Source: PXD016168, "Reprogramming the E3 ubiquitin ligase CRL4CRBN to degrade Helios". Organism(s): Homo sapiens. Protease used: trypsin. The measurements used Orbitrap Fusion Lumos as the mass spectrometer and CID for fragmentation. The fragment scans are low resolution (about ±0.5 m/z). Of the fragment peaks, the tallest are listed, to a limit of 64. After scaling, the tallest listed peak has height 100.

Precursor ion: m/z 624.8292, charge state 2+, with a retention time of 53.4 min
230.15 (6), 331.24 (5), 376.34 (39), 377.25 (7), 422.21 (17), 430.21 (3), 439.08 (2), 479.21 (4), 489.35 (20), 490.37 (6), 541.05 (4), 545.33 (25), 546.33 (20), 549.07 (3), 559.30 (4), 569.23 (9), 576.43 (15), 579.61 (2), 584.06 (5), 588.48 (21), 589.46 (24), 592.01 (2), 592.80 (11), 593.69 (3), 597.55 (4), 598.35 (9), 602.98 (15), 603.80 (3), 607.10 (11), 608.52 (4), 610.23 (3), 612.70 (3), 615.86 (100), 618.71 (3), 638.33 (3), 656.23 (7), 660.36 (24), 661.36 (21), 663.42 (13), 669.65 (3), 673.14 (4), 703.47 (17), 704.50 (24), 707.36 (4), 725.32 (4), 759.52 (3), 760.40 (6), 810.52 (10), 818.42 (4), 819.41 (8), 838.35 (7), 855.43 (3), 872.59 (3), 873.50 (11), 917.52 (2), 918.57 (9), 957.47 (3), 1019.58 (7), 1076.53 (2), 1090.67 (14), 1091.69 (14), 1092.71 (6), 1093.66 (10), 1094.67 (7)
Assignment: QYM[Oxidation]FSSLK[TMT6plex], 99%
Modifications: oxidation on M3 and a TMT 6/10/11-plex tag on K8 | Precursor error: +1.2 ppm | Intensity explained: 41% | Backbone bonds with an ion: 6 of 7 | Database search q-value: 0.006 | Species: Homo sapiens | Observed mass: 1247.644 Da
Peak annotations: parent-18^2 = 615.86; y1 = 376.34; y2 = 489.35; b3-17 = 422.21; y3 = 576.43; y4 = 663.42; b7 = 873.50; y5 = 810.52; b4-17 = 569.23; b5-17 = 656.23; y1 M+1 = 377.25; y2 M+1 = 490.37; b6 = 760.40; y3-17 = 559.30; b7-18 = 855.43; y6 = 957.47; b3 = 439.08